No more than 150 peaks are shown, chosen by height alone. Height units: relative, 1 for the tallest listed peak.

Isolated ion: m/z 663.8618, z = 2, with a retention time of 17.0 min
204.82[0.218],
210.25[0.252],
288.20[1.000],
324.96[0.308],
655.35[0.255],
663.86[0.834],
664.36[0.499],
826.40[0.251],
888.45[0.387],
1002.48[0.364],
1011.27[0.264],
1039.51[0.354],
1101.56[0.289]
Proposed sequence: KPVNSNVANDIR
Assignment confidence: 90%
Modifications: none
Elemental formula: C55H95N19O19
Monoisotopic mass: 1325.7052 Da
Precursor mass error: +2.9 ppm
Explained intensity: 75%
Backbone bonds with an ion: 4 of 11
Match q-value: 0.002
Measured neutral mass: 1325.709 Da
Residues whose order the peaks leave open: K1-P2, S5-D10, I11-R12
Matched peaks: y2 (288.20), y8 (888.45), y9 (1002.48), y10 (1101.56), b10 (1039.51), p-NH3++ (655.35), p++ (663.86), p++ 13C (664.36)

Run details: Conditions of this sample: organism: Plasmodium falciparum; strain: NF54; extract: streptavidin pull-down of biotinylated proteins; method: nanoLC-MS/MS Orbitrap Exploris 480 DDA positive mode. The digestion used trypsin. Fragment ions were generated by HCD.